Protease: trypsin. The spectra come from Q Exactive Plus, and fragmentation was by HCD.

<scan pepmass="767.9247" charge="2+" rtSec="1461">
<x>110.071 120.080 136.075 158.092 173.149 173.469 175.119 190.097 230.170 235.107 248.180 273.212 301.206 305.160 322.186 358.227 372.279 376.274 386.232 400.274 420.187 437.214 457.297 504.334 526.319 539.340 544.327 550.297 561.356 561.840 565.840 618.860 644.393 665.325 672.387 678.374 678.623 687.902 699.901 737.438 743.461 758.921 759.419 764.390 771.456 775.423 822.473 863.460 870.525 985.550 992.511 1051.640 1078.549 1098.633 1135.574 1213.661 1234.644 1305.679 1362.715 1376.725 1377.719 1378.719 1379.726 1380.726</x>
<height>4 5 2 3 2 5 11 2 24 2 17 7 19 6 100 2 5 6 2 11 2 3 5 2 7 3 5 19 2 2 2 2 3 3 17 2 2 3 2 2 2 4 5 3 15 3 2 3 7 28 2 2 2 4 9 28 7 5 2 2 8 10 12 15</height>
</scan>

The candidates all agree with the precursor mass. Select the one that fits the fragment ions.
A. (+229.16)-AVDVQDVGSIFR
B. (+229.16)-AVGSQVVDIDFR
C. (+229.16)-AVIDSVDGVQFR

Option B.

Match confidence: 99%
Annotation:
- 120.080: imm. F
- 158.092: y1-NH3
- 175.119: y1
- 230.170: intact tag
- 273.212: a1
- 301.206: b1
- 305.160: y2-NH3
- 322.186: y2
- 372.279: a2
- 400.274: b2
- 420.187: y3-NH3
- 437.214: y3
- 457.297: b3
- 526.319: b4-H2O
- 544.327: b4
- 550.297: y4
- 644.393: a5
- 665.325: y5
- 672.387: b5
- 743.461: a6
- 758.921: precursor-H2O++
- 759.419: precursor-H2O++ isotope
- 764.390: y6
- 771.456: b6
- 863.460: y7
- 870.525: b7
- 985.550: b8
- 1078.549: y9
- 1098.633: b9
- 1135.574: y10
- 1213.661: b10
- 1234.644: y11